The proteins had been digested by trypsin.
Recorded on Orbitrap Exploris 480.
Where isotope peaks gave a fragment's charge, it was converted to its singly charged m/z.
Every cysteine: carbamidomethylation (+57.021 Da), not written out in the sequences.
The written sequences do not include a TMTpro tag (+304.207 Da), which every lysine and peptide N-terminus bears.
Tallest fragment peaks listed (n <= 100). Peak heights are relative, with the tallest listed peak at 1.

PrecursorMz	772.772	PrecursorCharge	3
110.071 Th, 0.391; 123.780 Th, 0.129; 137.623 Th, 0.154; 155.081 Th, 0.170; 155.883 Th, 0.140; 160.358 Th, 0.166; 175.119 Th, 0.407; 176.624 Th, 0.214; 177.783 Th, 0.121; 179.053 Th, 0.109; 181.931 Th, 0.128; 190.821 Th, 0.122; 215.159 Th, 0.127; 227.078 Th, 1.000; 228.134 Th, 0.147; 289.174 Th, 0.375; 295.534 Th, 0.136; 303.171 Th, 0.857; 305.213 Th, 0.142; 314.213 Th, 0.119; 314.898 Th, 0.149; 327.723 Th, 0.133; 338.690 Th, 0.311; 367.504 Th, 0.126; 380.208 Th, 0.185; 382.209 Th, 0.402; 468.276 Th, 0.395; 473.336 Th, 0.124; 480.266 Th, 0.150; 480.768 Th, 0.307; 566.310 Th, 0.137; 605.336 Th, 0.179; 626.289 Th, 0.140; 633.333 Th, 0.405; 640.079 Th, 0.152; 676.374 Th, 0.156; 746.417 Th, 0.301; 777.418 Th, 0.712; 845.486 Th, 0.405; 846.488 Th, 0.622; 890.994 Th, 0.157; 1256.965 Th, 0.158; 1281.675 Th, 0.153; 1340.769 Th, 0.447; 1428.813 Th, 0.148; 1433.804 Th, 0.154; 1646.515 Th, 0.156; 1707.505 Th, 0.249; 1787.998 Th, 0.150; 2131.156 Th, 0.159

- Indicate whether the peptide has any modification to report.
  No, none to report.

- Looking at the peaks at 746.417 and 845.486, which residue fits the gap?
  The two peaks differ by 99.069; this matches valine (V), residue mass 99.068.

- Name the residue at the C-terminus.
  Arginine, symbol R.

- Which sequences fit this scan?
  #1 YHATLSPGLNIVLPFVDR (prob. 0.99)

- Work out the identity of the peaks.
  110.071 (immonium H), 175.119 (y1), 303.171 (b2²⁺), 305.213 (whole tag), 338.690 (b3²⁺), 380.208 (b4-H2O²⁺), 382.209 (PGLN internal), 468.276 (b1), 480.266 (b6-H2O²⁺), 566.310 (b8²⁺), 605.336 (b2), 633.333 (y5), 676.374 (b3), 746.417 (y6), 777.418 (b4), 845.486 (y7)

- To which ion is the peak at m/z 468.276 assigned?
  What appears at m/z 468.276 is b1, namely the first residue (Y), charge 1+.